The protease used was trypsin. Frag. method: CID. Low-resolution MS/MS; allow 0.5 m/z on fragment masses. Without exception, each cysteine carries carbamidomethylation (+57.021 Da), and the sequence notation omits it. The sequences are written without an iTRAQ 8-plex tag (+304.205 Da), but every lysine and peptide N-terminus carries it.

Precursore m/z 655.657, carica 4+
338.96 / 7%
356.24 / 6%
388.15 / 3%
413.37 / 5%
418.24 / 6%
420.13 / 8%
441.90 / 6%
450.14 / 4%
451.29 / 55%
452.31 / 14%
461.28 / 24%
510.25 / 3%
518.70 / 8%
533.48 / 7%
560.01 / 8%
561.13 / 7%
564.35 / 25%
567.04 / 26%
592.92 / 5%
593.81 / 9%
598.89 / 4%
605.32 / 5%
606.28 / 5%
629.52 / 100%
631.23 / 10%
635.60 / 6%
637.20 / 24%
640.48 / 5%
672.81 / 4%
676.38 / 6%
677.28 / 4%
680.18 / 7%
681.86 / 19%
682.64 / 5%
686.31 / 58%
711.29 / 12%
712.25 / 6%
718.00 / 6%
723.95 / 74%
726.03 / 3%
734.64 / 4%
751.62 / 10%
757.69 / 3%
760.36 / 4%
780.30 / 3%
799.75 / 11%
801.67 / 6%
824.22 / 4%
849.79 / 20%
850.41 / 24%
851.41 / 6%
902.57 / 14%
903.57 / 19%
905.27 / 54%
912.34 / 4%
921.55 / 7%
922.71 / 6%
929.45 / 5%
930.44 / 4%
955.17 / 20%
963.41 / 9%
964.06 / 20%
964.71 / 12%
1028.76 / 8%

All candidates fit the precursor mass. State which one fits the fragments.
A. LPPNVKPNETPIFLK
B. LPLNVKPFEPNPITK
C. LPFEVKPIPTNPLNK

Option A.

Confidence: 0.99
What each peak is: 629.52 [b6 2+]; 451.29 [y1]; 564.35 [y2]; 461.28 [y5 2+]; 850.41 [b10 2+]; 955.17 [b12 2+]; 681.86 [y9 2+]; 903.57 [y5-H2O]; 452.31 [y1 isotope]; 711.29 [y3]; 799.75 [b9 2+]; 1028.76 [b13 2+]; 921.55 [y5]; 712.25 [y3 isotope]; 418.24 [b1]